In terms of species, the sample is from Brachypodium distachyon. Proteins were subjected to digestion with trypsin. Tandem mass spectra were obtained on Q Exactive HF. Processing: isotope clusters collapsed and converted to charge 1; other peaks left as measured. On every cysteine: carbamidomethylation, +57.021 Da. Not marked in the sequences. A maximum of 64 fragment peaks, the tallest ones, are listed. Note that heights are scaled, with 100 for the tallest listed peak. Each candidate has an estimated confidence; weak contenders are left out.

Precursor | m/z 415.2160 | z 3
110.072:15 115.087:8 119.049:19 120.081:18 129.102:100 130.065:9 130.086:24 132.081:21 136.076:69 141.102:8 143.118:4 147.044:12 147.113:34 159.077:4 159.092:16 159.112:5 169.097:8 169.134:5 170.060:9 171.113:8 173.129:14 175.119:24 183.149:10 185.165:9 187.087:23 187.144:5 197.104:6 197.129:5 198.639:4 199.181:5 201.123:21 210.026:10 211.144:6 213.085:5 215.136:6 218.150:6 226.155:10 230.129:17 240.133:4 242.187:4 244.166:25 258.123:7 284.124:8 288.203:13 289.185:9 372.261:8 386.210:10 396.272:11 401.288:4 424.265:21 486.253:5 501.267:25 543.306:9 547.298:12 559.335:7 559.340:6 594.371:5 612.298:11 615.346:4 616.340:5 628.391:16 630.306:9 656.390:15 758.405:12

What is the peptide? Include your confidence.
AWDLKEPDAAK 0.99

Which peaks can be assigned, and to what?
y1-H2O	129.102
y1	147.113
y5	501.267
y1-NH3	130.086
y2-NH3	201.123
a2	230.129
immonium W	159.092
y7	758.405
y6-H2O	612.298
y3	289.185
y6	630.306
int PDA	284.124
b2	258.123
y2	218.150
int DLKE	486.253

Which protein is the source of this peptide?
Cupin type-1 domain-containing protein (LOC100823576, I1HMD5), residues 151 to 161.

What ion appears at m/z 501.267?
The m/z 501.267 peak is y5, meaning the last 5 residues (PDAAK), charge 1+.